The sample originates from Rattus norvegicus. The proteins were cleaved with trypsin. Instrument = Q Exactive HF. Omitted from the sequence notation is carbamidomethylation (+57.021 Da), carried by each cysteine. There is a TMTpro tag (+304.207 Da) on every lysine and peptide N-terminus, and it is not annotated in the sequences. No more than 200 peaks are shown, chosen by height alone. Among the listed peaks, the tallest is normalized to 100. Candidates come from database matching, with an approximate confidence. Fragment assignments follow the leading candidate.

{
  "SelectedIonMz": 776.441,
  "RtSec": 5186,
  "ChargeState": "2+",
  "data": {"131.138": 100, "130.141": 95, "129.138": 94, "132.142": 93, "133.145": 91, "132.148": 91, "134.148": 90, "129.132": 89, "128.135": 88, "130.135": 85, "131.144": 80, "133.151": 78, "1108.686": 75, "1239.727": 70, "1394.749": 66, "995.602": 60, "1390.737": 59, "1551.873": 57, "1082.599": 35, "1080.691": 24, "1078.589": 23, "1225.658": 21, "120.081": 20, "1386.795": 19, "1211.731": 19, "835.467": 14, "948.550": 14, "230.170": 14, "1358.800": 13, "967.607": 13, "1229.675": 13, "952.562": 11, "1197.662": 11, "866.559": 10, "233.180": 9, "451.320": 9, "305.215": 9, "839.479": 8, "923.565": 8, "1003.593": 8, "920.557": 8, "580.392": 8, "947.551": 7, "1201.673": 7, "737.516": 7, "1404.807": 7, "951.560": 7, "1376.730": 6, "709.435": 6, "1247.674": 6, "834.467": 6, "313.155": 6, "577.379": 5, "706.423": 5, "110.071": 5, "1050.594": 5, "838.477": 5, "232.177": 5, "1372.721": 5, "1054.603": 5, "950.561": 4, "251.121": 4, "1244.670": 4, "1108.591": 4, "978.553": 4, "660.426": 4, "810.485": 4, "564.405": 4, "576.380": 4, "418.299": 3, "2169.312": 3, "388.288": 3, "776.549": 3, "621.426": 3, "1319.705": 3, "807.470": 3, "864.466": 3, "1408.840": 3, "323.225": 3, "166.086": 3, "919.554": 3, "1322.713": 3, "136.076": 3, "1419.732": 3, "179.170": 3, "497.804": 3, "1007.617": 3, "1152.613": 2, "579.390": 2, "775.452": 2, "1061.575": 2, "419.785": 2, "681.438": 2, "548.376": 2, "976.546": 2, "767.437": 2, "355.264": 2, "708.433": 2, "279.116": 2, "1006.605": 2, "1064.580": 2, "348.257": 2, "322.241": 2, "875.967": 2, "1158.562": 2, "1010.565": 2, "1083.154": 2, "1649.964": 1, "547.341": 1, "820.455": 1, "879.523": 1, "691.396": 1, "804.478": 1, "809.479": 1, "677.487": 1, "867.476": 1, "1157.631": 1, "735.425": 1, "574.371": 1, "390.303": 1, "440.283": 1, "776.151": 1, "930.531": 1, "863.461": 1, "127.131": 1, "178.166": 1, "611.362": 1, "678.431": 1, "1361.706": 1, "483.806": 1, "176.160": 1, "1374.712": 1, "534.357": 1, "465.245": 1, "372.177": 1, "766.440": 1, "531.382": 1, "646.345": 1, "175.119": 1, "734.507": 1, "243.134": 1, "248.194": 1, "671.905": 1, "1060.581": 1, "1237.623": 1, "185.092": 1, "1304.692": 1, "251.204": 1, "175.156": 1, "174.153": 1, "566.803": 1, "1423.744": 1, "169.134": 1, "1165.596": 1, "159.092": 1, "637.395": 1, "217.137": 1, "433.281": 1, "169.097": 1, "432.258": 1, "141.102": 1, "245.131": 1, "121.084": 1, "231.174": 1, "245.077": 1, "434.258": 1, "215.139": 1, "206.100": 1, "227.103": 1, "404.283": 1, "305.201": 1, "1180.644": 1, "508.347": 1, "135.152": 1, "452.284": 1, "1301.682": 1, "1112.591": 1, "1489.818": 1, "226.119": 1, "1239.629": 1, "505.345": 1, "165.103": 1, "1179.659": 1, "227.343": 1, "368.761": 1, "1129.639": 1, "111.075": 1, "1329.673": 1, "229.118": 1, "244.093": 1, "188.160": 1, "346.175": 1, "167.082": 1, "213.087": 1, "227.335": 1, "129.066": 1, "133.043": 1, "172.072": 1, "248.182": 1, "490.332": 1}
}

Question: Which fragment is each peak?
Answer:
ion	m/z
imm. F	120.08
imm. F+i	121.08
reporter ion	127.13
reporter ion	128.14
reporter ion	129.13
reporter ion	129.14
reporter ion	130.14
reporter ion	130.14
reporter ion	131.14
reporter ion	131.14
reporter ion	132.14
reporter ion	132.15
reporter ion	133.15
reporter ion	133.15
reporter ion	134.15
reporter ion	135.15
y1	166.09
intact tag	305.22
y2	313.16
EEL internal	372.18
b5-18^2	611.36
b1	737.52
parent-18^2	767.44
b2	866.56
a3	967.61
b3	995.60
a4	1080.69
b4	1108.69
a5	1211.73
b5	1239.73
a6	1358.80
b6	1386.80
parent	1551.87

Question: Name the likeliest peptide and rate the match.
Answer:
* KEELMFF, 95%